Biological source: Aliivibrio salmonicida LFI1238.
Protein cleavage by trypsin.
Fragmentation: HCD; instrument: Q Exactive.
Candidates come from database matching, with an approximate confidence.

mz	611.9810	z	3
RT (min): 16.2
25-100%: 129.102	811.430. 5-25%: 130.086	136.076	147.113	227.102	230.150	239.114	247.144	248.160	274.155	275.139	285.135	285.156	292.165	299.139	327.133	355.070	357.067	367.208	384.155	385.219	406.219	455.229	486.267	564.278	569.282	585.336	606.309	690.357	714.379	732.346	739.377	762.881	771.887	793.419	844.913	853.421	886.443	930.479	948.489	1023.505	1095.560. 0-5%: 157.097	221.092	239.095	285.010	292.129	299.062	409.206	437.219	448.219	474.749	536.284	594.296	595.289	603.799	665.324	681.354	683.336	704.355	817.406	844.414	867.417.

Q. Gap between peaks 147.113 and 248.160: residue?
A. Difference 101.047, in line with threonine (T) (residue mass 101.048).

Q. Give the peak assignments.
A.
m/z 147.113: y1 +K
m/z 248.160: y2 +T
m/z 385.219: y3 +H
m/z 486.267: y4 +T
m/z 585.336: y5 +V
m/z 714.379: y6 +E
m/z 811.430: y7 +P
m/z 406.219: y7++
m/z 948.489: y8 +H
m/z 474.749: y8++
m/z 1095.560: y9 +F
m/z 690.357: y12++ +GVQ
m/z 771.887: y13++ +Y
m/z 853.421: y14++ +Y
m/z 569.282: y14+++
m/z 292.165: b2 +KY
m/z 455.229: b3 +Y
m/z 739.377: b6 +GVQ
m/z 886.443: b7 +F
m/z 1023.505: b8 +H
m/z 844.414: b14++
m/z 129.102: y1-H2O
m/z 130.086: y1-NH3
m/z 230.150: y2-H2O
m/z 367.208: y3-H2O
m/z 793.419: y7-H2O
m/z 930.479: y8-H2O
m/z 603.799: y10-NH3++
m/z 681.354: y12-H2O++
m/z 762.881: y13-H2O++
m/z 844.913: y14-NH3++
m/z 274.155: b2-H2O
m/z 275.139: b2-NH3
m/z 437.219: b3-H2O
m/z 594.296: b5-NH3
m/z 606.309: parent-NH3+++
m/z 157.097: internal GV
m/z 221.092: internal YG
m/z 227.102: internal PE
m/z 239.114: internal TH
m/z 285.135: internal FH
m/z 285.156: internal GVQ
m/z 299.139: internal YY-CO
m/z 327.133: internal YY
m/z 384.155: internal YYG
m/z 448.219: internal YGVQ
m/z 564.278: internal PEVTH
m/z 665.324: internal PEVTHT
m/z 136.076: imm. Y

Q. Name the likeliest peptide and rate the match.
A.
#1 KYYGVQFHPEVTHTK (0.99)